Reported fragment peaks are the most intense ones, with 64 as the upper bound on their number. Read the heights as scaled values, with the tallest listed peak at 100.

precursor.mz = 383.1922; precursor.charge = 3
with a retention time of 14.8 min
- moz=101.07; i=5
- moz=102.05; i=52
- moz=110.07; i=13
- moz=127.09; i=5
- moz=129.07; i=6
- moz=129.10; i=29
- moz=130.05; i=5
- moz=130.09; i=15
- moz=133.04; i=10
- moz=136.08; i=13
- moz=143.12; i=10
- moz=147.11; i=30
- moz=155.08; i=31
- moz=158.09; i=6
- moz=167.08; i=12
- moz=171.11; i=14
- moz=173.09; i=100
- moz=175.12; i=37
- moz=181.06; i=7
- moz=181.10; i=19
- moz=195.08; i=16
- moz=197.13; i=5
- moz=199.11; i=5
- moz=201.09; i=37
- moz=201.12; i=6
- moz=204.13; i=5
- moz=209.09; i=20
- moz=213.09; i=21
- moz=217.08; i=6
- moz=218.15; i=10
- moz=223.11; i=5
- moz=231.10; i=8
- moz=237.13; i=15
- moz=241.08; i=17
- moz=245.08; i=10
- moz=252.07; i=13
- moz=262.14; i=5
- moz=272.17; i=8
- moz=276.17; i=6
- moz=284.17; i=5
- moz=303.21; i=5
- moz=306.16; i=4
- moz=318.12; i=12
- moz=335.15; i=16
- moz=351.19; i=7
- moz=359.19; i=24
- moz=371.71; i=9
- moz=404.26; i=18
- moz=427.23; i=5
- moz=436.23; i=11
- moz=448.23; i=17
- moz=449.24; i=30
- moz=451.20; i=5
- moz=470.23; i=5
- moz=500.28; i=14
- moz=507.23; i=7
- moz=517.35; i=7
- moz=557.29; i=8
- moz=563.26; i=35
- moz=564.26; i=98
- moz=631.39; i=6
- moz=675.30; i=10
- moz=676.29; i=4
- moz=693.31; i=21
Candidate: EEEENLTRK
Est. probability: 0.99
Runners-up: none
PTMs: none; Elemental formula: C46H78N14O20; Precursor mass error: +2.7 ppm; Bonds covered: 5 of 8; Residues the ladder does not order: none
Fragment assignments:
147.11 → y1
303.21 → y2
404.26 → y3
517.35 → y4
631.39 → y5
129.10 → y1-18
130.09 → y1-17
371.71 → y6-18^2
436.23 → y7-18^2
241.08 → b2-18
102.05 → a1
231.10 → a2

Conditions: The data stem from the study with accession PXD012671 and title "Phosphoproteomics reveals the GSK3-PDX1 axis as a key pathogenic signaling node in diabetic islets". The study covers Homo sapiens and Mus musculus. SDC lysis, single-step reduction/alkylation, tryptic digestion (iST); phosphopeptides enriched with TiO2 (EasyPhos); single-run LC-MS/MS without prefractionation on Q Exactive. Conditions of this sample: material: pancreatic islets. Digestion: trypsin. Fragment spectra were generated by HCD and measured on Q Exactive.